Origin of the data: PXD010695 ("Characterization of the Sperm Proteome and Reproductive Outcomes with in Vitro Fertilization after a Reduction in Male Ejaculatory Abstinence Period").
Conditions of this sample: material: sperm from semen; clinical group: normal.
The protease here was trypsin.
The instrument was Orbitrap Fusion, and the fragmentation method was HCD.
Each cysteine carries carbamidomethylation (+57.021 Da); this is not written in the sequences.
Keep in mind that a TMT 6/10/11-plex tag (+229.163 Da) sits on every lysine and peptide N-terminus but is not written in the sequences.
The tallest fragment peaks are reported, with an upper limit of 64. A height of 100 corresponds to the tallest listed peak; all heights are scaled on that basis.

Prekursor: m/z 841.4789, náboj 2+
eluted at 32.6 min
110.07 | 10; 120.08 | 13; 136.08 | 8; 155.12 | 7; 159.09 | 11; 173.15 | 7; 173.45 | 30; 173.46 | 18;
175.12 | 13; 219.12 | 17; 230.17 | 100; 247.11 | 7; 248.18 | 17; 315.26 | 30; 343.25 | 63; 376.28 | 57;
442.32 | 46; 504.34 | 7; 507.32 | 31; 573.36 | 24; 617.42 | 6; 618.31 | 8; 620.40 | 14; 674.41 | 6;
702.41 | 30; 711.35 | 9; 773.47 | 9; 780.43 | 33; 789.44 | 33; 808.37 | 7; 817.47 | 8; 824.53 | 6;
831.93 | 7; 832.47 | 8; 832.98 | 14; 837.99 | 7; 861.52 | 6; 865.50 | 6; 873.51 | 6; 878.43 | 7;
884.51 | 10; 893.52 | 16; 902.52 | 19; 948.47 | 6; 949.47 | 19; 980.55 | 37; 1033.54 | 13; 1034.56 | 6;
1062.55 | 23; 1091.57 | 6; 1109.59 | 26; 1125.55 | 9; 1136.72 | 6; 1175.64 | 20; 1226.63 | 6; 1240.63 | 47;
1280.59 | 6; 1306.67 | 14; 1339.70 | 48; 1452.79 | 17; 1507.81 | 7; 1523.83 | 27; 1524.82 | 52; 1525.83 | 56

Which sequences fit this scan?
LVMESICIMK
Estimated confidence: 0.99

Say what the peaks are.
{"376.28": "y1", "507.32": "y2", "620.40": "y3", "780.43": "y4", "893.52": "y5", "980.55": "y6", "1109.59": "y7", "1240.63": "y8", "1339.70": "y9", "343.25": "b1", "442.32": "b2", "573.36": "b3", "702.41": "b4", "789.44": "b5", "902.52": "b6", "1062.55": "b7", "1175.64": "b8", "1306.67": "b9", "1091.57": "y7-H2O", "884.51": "b6-H2O", "315.26": "a1", "674.41": "a4", "1034.56": "a7", "832.47": "precursor-H2O^2", "230.17": "tag ion", "832.98": "precursor-H2O^2 isotope"}
Likely interfering peptide: ICDPYAWLEDPDSEQTK/3 at m/z 842.41, with b3 618.31, b5 878.43, b6 949.47, y7 1033.54